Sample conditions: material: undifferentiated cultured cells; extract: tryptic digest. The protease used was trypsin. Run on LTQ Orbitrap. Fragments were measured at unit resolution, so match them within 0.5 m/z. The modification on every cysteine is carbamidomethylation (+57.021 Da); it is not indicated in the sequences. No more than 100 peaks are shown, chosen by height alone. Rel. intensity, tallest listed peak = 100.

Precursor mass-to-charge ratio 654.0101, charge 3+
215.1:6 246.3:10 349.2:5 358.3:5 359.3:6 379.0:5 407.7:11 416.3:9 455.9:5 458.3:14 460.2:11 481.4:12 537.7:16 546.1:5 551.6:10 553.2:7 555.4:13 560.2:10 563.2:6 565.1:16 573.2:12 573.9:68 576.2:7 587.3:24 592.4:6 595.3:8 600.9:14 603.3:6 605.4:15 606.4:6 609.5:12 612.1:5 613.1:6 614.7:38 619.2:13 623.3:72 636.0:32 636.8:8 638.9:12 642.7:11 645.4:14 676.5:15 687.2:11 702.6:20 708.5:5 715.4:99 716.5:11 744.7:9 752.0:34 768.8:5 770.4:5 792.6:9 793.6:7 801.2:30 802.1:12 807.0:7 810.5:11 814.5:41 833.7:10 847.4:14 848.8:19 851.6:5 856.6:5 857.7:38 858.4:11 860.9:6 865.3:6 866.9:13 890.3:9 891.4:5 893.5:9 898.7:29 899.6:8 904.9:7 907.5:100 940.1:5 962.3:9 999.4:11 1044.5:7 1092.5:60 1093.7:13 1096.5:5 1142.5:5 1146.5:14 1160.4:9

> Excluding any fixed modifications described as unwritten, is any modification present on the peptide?
No.

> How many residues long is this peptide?
17 residues long.

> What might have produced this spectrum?
GLTHFDVDNFVQEVLVK
Assignment confidence: high, 99%

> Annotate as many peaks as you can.
358.3: y6++
359.3: y3
407.7: y7++
458.3: y4
481.4: y8++
573.9: b10++
587.3: y5
614.7: b11-H2O++ or b11-NH3++
623.3: b11++
645.4: y11++
687.2: b12++
715.4: y6
716.5: y6 13C
752.0: b13++
770.4: b7
792.6: b14-H2O++
801.2: b14++
814.5: y7
857.7: b15++
898.7: b16-H2O++
907.5: b16++
999.4: b9
1146.5: b10

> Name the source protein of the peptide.
Os02g0725100 protein (Os02g0725100, B7EW17), residues 166 to 182 (other genes whose proteins hold it: 1).